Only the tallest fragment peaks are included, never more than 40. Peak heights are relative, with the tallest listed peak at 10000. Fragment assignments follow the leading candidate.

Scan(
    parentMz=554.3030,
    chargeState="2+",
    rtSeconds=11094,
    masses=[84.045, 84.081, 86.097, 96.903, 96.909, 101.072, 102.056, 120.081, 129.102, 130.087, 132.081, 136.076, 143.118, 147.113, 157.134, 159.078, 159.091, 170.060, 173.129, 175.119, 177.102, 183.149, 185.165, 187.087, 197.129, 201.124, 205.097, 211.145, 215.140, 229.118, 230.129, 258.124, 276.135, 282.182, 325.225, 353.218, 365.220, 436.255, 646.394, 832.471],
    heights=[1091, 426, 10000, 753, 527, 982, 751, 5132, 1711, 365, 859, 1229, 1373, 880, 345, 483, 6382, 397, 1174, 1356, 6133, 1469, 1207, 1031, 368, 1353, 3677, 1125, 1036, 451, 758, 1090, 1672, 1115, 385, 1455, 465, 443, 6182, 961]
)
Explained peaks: y1 at 147.11, y3 at 365.22, y4 at 436.26, y6 at 646.39, y7 at 832.47, b2 at 205.10, b3 at 276.14, y1-H2O at 129.10, y1-NH3 at 130.09, b2-H2O at 187.09, b3-H2O at 258.12, a2 at 177.10, internal PL-CO at 183.15, internal PL at 211.15, internal PLA at 282.18, internal PLAA at 353.22, immonium K-NH3 at 84.08, immonium L/I at 86.10, immonium F at 120.08, immonium W at 159.09
Hits:
#1 GFAWPLAAFK [0.99]
Chemical formula: C57H78N12O11 | Precursor mass error: +0.1 ppm | Share of listed intensity explained: 75% | Bonds covered: 6 of 9 | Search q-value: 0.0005 | Stretches of unproven order: G1-F2, P5-L6, A8-F9

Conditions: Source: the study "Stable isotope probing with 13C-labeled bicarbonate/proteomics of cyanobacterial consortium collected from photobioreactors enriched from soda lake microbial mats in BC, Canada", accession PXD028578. The specimen is from Phormidium sp. OSCR. Conditions of this sample: material: cell pellet; treatment: 13C-bicarbonate (2% 13C); setting: stirred photobioreactor, 16:8 h light:dark. The sample was digested using trypsin. Instrument: Q Exactive; fragmentation: HCD.